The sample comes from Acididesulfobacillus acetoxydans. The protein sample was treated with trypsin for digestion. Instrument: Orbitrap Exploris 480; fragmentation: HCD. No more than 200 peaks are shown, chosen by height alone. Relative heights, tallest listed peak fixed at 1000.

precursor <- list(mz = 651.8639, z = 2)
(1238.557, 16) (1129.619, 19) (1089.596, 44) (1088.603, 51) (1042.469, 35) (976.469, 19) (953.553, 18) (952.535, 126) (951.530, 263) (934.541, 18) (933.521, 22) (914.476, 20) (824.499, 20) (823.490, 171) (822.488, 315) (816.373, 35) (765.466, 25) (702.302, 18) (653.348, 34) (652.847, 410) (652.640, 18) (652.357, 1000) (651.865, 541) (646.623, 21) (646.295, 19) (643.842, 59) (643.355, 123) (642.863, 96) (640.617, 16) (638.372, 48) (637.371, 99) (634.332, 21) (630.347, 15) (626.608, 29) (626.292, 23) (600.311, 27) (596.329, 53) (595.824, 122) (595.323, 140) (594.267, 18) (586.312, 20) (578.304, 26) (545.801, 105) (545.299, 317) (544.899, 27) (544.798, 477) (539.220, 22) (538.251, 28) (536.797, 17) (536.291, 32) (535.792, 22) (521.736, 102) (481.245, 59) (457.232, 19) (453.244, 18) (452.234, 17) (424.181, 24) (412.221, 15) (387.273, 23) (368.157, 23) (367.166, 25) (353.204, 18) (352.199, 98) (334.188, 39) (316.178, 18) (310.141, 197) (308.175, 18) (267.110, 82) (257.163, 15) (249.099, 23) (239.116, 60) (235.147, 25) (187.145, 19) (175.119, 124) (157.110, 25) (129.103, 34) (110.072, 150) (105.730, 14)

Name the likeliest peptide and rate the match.
#1 LTHEGKSYLVR: 0.99

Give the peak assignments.
651.865  parent++
544.798  y9++
545.299  y9++ iso1
822.488  y7
951.530  y8
823.490  y7 iso1
110.072  imm. H
595.323  y10++
952.535  y8 iso1
175.119  y1
643.355  parent-NH3++
595.824  y10++ iso1
545.801  y9++ iso2
637.371  y5
352.199  b3
642.863  parent-H2O++
267.110  internal HE
239.116  internal TH
481.245  b4
596.329  y10++ iso2
638.372  y5 iso1
334.188  b3-H2O
765.466  y6
157.110  y1-H2O
387.273  y3
368.157  internal THE
249.099  internal HE-H2O
535.792  y9-H2O++
933.521  y8-H2O
586.312  y10-H2O++
824.499  y7 iso2
187.145  a2
353.204  b3 iso1
453.244  a4
257.163  y2-NH3

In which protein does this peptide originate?
Aldolase-type TIM barrel (DEACI_4111, A0A8S0W5L8), residues 307 to 317.

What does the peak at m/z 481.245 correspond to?
The ion at m/z 481.245 is b4, corresponding to the first 4 residues (LTHE), charge 1+.

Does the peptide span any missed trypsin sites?
The count is 1, after K6.